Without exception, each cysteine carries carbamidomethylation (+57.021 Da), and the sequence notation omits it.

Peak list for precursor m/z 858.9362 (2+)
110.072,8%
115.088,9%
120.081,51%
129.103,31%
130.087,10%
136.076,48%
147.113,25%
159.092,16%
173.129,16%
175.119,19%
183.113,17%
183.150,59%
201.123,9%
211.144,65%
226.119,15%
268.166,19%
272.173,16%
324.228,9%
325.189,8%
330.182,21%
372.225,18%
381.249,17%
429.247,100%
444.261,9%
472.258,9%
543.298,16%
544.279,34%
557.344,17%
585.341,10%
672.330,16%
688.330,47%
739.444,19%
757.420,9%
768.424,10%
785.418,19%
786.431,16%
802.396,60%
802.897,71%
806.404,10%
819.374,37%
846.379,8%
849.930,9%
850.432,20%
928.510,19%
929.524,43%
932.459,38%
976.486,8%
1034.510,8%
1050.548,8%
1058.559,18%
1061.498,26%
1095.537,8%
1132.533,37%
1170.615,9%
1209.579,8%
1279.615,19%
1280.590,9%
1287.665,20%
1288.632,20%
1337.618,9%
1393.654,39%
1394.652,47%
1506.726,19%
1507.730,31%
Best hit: LPLGGFAELMGSN[+0.9840]GPQK, 0.99
PTMs: deamidation on N13; Chemical formula: C76H121N19O24S; Theoretical neutral mass: 1715.8553 Da; Explained intensity: 71%; Protein: NEDD4-like E3 ubiquitin-protein ligase WWP1 (WWP1, Q9H0M0); Location: 856-872; Protein's organism: Homo sapiens; Neutral mass: 1715.858 Da
Annotation:
110.072,8% = unknown
115.088,9% = unknown
120.081,51% = F immonium
129.103,31% = y1-H2O+
130.087,10% = y1-NH3+
136.076,48% = unknown
147.113,25% = y1+
159.092,16% = unknown
173.129,16% = unknown
175.119,19% = unknown
183.113,17% = unknown
183.150,59% = a2+
201.123,9% = unknown
211.144,65% = b2+
226.119,15% = internal PQ
268.166,19% = internal PLG
272.173,16% = unknown
324.228,9% = b3+
325.189,8% = internal PLGG
330.182,21% = unknown
372.225,18% = y3+
381.249,17% = b4+
429.247,100% = y4+
444.261,9% = unknown
472.258,9% = internal PLGGF
543.298,16% = internal PLGGFA
544.279,34% = y5+
557.344,17% = a6+
585.341,10% = b6+
672.330,16% = unknown
688.330,47% = y7+
739.444,19% = unknown
757.420,9% = unknown
768.424,10% = unknown
785.418,19% = b8+
786.431,16% = unknown
802.396,60% = y16++
802.897,71% = y16++ 13C
806.404,10% = unknown
819.374,37% = y8+
846.379,8% = unknown
849.930,9% = parent-H2O++
850.432,20% = parent-NH3++
928.510,19% = unknown
929.524,43% = unknown
932.459,38% = y9+
976.486,8% = unknown
1034.510,8% = unknown
1050.548,8% = unknown
1058.559,18% = unknown
1061.498,26% = y10+
1095.537,8% = unknown
1132.533,37% = y11+
1170.615,9% = unknown
1209.579,8% = unknown
1279.615,19% = y12+
1280.590,9% = unknown
1287.665,20% = unknown
1288.632,20% = b13+
1337.618,9% = unknown
1393.654,39% = y14+
1394.652,47% = y14+ 13C
1506.726,19% = y15+
1507.730,31% = y15+ 13C

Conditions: Sample organism: Homo sapiens. The protein sample was treated with trypsin for digestion. MS2 fragmentation method: HCD.